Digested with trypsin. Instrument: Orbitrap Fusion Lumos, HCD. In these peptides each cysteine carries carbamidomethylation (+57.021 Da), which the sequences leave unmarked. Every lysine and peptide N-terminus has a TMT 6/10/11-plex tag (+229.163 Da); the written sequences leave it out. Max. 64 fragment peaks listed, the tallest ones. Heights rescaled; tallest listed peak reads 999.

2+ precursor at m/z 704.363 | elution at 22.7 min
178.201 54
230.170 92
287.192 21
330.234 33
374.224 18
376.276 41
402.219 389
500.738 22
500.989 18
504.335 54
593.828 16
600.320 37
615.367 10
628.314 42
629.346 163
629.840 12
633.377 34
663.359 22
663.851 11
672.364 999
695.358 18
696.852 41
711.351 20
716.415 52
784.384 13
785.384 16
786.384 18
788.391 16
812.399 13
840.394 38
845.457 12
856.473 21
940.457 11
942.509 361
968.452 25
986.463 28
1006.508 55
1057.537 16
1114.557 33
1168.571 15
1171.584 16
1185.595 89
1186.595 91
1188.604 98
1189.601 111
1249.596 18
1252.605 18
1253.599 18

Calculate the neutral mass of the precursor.
1406.711 Da, the result of (m/z minus 1.00728) times 2.

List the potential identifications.
1. GDPEM[+15.9949]EQK, probability 0.99

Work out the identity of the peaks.
m/z 230.170: intact tag
m/z 287.192: b_1
m/z 374.224: a_2
m/z 376.276: y_1
m/z 402.219: b_2
m/z 504.335: y_2
m/z 600.320: a_4
m/z 615.367: y_3-H2O
m/z 628.314: b_4
m/z 633.377: y_3
m/z 672.364: precursor-CH4SO²⁺
m/z 695.358: precursor-H2O²⁺
m/z 711.351: b_5-CH4SO
m/z 716.415: y_4-CH4SO
m/z 840.394: b_6-CH4SO
m/z 845.457: y_5-CH4SO
m/z 942.509: y_6-CH4SO
m/z 968.452: b_7-CH4SO
m/z 1006.508: y_6
m/z 1057.537: y_7-CH4SO

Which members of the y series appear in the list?
y1, y2, y3 and y6.